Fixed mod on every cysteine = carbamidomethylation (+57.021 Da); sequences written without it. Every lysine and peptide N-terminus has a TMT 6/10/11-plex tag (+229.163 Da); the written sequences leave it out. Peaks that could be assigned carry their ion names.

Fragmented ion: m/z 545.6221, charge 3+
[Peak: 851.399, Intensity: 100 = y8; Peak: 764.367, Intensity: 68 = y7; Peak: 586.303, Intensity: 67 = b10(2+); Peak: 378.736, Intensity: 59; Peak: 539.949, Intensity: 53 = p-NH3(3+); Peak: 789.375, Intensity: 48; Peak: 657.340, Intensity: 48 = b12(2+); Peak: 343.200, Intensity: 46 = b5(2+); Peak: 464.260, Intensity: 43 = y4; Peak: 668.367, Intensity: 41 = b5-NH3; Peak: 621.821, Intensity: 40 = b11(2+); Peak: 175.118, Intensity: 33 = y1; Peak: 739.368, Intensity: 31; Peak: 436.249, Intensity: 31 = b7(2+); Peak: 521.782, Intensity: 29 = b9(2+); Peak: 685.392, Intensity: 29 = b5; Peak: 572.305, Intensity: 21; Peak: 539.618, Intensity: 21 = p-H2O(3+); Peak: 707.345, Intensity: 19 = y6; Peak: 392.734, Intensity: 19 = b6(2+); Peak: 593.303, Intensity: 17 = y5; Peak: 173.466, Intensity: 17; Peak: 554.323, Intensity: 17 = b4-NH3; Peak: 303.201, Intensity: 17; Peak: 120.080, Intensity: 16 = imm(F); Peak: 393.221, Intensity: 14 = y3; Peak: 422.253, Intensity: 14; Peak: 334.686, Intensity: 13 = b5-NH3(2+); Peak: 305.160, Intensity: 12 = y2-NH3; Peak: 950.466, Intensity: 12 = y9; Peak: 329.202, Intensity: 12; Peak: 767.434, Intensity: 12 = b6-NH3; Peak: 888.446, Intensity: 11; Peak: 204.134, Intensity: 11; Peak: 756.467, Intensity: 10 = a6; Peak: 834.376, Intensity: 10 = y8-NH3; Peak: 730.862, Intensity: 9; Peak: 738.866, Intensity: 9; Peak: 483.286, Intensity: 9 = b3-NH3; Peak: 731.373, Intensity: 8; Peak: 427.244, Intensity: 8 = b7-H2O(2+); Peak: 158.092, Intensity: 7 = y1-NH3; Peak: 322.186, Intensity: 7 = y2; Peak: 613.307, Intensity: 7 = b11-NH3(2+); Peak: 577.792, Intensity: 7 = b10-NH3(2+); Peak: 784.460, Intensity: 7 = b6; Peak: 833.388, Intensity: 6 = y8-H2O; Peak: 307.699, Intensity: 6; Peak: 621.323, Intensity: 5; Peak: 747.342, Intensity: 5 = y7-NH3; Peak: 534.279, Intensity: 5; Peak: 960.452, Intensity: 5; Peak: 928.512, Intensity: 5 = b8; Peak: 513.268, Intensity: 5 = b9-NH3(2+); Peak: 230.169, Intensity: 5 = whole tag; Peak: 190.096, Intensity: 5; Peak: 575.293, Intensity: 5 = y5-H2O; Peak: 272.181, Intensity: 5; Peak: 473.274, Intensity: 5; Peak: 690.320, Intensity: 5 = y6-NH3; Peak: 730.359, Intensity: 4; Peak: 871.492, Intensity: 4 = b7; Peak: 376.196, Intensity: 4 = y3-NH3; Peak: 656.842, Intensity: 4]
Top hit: RGGANVSGNEAAFR 0.99
Mass error: -2.6 ppm
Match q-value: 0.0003
Precursor neutral mass: 1633.844 Da
Order not shown by the fragments: R1-N5

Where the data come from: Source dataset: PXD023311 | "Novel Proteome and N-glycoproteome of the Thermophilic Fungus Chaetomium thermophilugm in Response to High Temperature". Organism of origin: Thermochaetoides thermophila. Enzyme: trypsin. Instrument: Q Exactive Plus, HCD.